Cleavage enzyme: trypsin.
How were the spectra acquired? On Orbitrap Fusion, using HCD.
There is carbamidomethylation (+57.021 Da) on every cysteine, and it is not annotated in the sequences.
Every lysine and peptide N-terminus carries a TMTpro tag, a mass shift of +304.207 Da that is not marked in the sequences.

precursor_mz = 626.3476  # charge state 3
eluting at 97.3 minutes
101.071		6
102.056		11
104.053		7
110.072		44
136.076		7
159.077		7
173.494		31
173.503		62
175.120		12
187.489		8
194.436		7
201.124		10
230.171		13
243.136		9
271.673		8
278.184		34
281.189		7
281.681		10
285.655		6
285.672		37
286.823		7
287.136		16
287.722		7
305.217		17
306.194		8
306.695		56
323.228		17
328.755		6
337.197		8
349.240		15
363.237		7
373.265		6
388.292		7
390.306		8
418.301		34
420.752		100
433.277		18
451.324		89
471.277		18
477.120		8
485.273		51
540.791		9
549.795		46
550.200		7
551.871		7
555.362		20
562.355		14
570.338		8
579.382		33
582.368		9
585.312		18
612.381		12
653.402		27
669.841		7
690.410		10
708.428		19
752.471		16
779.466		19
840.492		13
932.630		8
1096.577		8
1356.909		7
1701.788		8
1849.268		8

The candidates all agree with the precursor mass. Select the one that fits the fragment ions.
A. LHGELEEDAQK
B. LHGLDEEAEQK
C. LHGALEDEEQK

LHGLDEEAEQK, choice B. Matching the b and y ions to the spectrum gives 7 for A, 15 for B and 9 for C.

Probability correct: 99%
Assigned peaks: 101.071: imm(Q), 102.056: imm(E), 110.072: imm(H), 278.184: b2(2+), 281.681: y2-NH3(2+), 305.217: tag ion, 306.695: b3(2+), 363.237: b4(2+), 390.306: a1, 418.301: b1, 420.752: b5(2+), 451.324: y1, 485.273: b6(2+), 540.791: b7-H2O(2+), 549.795: b7(2+), 555.362: b2, 562.355: y2-NH3, 579.382: y2, 585.312: b8(2+), 612.381: b3, 690.410: y3-H2O, 708.428: y3, 779.466: y4, 840.492: b5